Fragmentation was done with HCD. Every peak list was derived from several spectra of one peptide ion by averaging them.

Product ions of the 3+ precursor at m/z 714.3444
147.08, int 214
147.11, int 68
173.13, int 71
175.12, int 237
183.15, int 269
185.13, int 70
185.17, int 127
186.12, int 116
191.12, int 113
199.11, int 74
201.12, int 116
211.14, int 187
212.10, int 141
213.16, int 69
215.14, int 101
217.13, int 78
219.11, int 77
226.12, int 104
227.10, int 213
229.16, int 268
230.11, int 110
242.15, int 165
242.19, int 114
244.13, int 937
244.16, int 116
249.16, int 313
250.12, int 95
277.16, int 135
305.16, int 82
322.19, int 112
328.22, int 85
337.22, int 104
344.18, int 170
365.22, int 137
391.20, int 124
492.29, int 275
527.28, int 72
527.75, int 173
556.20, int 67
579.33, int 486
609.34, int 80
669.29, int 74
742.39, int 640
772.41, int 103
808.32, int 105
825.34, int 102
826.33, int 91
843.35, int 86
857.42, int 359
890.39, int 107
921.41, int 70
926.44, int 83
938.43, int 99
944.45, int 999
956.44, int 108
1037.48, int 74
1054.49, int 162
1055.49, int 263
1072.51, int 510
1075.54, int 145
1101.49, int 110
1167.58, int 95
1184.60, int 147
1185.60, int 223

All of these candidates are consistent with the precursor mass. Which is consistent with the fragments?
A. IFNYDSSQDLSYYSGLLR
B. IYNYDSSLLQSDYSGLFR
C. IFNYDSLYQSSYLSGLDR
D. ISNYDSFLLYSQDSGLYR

B, which is IYNYDSSLLQSDYSGLFR.

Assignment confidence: 0.99
Labelled peaks:
173.13 int(SL-CO)
175.12 y1
201.12 int(SL)
242.15 int(LQ)
249.16 a2
277.16 b2
305.16 y2-NH3
322.19 y2
391.20 b3
492.29 y4
527.75 y9-H2O²⁺
556.20 int(YNYD)
579.33 y5
669.29 b5
742.39 y6
825.34 b7-H2O
826.33 b7-NH3
843.35 b7
857.42 y7
926.44 y8-H2O
938.43 b8-H2O
944.45 y8
956.44 b8
1054.49 y9-H2O
1055.49 y9-NH3
1072.51 y9
1167.58 y10-H2O
1185.60 y10